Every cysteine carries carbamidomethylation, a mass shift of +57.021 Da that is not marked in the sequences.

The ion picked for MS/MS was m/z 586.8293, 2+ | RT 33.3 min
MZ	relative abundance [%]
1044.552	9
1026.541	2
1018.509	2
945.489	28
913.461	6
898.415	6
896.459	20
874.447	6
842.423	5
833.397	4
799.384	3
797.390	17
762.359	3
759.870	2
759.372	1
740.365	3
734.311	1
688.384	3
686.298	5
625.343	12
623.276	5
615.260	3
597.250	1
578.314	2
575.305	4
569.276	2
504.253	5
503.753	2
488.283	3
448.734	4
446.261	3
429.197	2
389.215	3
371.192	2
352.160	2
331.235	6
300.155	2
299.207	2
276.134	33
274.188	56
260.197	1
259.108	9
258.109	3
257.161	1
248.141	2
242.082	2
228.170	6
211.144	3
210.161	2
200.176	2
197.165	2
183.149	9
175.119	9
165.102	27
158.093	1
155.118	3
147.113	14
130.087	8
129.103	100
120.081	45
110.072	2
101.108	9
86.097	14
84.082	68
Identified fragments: 129.103 y(1)-H2O+, 84.082 immonium K-NH3, 945.489 y(9)+, 147.113 y(1)+, 86.097 immonium L/I, 101.108 a(1)+, 1044.552 y(10)+, 130.087 y(1)-NH3+, 228.170 b(2)+, 331.235 y(3)+, 874.447 y(8)+, 913.461 b(9)+, 842.423 b(8)+, 575.305 y(5)+, 446.261 y(4)+, 688.384 y(6)+, 211.144 b(2)-NH3+, 258.109 internal-AGE, 578.314 parent-NH3++, 1026.541 b(10)+, 200.176 a(2)+, 299.207 b(3)+, 371.192 internal-AGEL, 300.155 internal-GEL, 429.197 internal-GELE, 210.161 b(2)-H2O+, 260.197 y(2)+
Peptide call: KVAGELEDAIK
How sure: 0.99
Next best: none
Modifications: none | Formula: C51H89N13O18 | Monoisotopic mass: 1171.6449 Da | Error: -0.7 ppm | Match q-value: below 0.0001 | Source protein: ATP synthase subunit alpha (atpA, A1B8N8) | Position in protein: 490-500
Probably mixed in: FQVGDHVDVR, charge 2, m/z 586.30; its peaks: 175.119 y(1)+, 274.188 y(2)+, 276.134 b(2)+, 389.215 y(3)+, 488.283 y(4)+, 625.343 y(5)+, 740.365 y(6)+, 797.390 y(7)+, 896.459 y(8)+

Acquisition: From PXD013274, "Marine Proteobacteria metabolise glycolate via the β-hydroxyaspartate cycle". The sample was sourced from Paracoccus denitrificans PD1222. Sample conditions: strain: PD1222; material: cells; time: mid-exponential phase; extract: SDS lysate, tryptic peptides (SP3). Proteolytic enzyme: trypsin. Instrument | Q Exactive.